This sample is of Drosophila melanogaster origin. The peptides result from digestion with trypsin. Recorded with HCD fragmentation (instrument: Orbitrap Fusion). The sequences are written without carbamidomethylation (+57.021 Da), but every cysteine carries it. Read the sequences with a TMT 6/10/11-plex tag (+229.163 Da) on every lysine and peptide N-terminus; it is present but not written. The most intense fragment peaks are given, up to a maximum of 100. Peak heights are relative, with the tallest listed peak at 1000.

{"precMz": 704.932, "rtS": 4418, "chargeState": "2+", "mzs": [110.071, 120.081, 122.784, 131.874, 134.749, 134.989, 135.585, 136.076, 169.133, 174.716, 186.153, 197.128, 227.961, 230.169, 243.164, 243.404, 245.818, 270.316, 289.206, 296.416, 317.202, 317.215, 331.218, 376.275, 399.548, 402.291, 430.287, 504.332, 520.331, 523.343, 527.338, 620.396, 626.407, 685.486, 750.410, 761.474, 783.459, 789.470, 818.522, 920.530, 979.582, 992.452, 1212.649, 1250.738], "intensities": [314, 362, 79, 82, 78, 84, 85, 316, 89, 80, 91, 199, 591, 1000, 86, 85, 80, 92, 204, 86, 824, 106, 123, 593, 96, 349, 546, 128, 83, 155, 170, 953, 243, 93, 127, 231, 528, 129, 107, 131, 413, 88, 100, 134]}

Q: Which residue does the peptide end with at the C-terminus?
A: K (lysine).

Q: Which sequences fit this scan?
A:
1) SLPVYPFK - high

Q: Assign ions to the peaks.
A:
- 376.275: y1 +K
- 523.343: y2 +F
- 620.396: y3 +P
- 783.459: y4 +Y
- 979.582: y6 +PV
- 317.202: b1 +S
- 430.287: b2 +L
- 527.338: b3 +P
- 626.407: b4 +V
- 789.470: b5 +Y
- 289.206: a1
- 402.291: a2
- 761.474: a5
- 169.133: PV-CO internal
- 197.128: PV internal
- 120.081: immonium F
- 136.076: immonium Y
- 230.169: cleaved tag

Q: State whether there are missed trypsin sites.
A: The peptide contains none.

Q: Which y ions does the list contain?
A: y1, y2, y3, y4 and y6.

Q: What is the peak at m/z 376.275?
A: Ion: y1. m/z: 376.275. Corresponds to the last residue (K), charge 1+.

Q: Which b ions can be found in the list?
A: b1, b2, b3, b4 and b5.